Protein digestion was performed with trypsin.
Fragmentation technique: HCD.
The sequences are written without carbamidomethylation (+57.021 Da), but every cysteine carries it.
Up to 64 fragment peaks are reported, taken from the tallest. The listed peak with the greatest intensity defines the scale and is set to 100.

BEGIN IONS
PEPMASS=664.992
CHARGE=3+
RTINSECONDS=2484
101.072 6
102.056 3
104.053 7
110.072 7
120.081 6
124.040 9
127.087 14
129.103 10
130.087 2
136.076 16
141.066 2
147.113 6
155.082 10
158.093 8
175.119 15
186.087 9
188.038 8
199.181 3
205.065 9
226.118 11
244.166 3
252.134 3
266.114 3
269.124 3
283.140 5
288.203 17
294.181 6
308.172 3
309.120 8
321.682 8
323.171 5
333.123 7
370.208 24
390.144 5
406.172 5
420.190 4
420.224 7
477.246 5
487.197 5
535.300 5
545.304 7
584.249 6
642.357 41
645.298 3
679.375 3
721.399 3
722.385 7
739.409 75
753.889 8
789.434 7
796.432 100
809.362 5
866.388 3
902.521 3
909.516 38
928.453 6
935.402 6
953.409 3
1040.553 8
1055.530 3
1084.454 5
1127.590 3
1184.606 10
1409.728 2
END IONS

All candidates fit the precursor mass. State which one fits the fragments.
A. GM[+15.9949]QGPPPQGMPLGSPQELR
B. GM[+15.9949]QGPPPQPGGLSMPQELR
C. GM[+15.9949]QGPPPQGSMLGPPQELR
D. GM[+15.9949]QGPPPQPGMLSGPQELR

(C)

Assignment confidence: almost certain, 99%
Assigned peaks: 101.072 (immonium Q), 102.056 (immonium E), 104.053 (immonium M), 127.087 (internal GP-CO), 141.066 (b2-CH4SO), 155.082 (internal GP), 158.093 (y1-NH3), 175.119 (y1), 186.087 (internal QG), 205.065 (b2), 226.118 (internal PQ), 252.134 (internal GPP), 269.124 (b3-CH4SO), 283.140 (internal QGP), 288.203 (y2), 321.682 (y5(2+)), 323.171 (internal PPQ), 333.123 (b3), 370.208 (y6(2+)), 390.144 (b4), 420.224 (internal PPPQ), 477.246 (internal PPPQG), 487.197 (b5), 545.304 (y4), 584.249 (b6), 642.357 (y5), 721.399 (y6-H2O), 722.385 (y6-NH3), 739.409 (y6), 753.889 (y14(2+)), 796.432 (y7), 809.362 (b8), 866.388 (b9), 909.516 (y8), 935.402 (b10-H2O), 953.409 (b10), 1040.553 (y9), 1084.454 (b11), 1127.590 (y10), 1184.606 (y11), 1409.728 (y13)